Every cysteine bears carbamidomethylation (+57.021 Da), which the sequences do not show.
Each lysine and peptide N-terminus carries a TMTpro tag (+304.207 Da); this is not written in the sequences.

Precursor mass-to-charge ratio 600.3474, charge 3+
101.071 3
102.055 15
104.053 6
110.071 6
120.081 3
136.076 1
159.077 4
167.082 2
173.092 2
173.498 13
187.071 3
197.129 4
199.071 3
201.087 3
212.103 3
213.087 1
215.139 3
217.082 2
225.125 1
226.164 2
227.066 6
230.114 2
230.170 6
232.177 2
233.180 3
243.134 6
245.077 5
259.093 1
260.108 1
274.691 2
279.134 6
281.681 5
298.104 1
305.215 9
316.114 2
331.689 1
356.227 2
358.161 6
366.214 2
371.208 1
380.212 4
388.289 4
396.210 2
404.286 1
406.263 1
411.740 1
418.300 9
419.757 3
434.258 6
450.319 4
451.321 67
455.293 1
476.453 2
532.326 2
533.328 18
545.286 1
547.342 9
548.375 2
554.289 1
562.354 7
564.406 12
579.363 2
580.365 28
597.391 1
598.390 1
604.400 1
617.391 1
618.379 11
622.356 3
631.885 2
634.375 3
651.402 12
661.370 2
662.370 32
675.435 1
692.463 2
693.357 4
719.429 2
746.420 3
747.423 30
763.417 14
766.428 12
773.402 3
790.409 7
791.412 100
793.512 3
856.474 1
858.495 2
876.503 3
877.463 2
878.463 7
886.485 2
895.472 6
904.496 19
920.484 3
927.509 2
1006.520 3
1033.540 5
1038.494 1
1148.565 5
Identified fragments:
* 101.07 = immonium Q
* 102.06 = immonium E
* 104.05 = immonium M
* 226.16 = y1(2+)
* 305.22 = cleaved tag
* 406.26 = a1
* 434.26 = b1
* 451.32 = y1
* 547.34 = b2
* 564.41 = y2
* 618.38 = b3
* 675.44 = y3-NH3
* 692.46 = y3
* 719.43 = a4
* 747.42 = b4
* 793.51 = y4
* 878.46 = b5
* 1006.52 = b6
Peptide: ELAEMQTQLK
Confidence: confident
Runners-up: none found
PTMs: only the fixed ones; Molecular formula: C66[13C]14H137N15[15N]4O24S; Calculated monoisotopic mass: 1798.0156 Da; Precursor mass error: +2.7 ppm; Intensity explained: 29%; Protein: Cingulin-like protein 1 (Cgnl1, Q6AW69); Position in protein: 981-990; Protein's organism: Mus musculus; Precursor neutral mass: 1798.020 Da
Probably co-isolated: LDEELEDAEK [z=3] - b2 533.33, y2 580.37, y3 651.40, b3 662.37, y4 766.43, b4 791.41, y5 895.47, b5 904.50, b6 1033.54, b7 1148.57

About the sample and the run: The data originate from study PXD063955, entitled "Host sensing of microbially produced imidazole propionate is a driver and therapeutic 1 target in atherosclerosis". Organism of origin: Mus musculus. The proteins underwent trypsin digestion. Mass spectrometer: Orbitrap Fusion. Fragmentation method: HCD.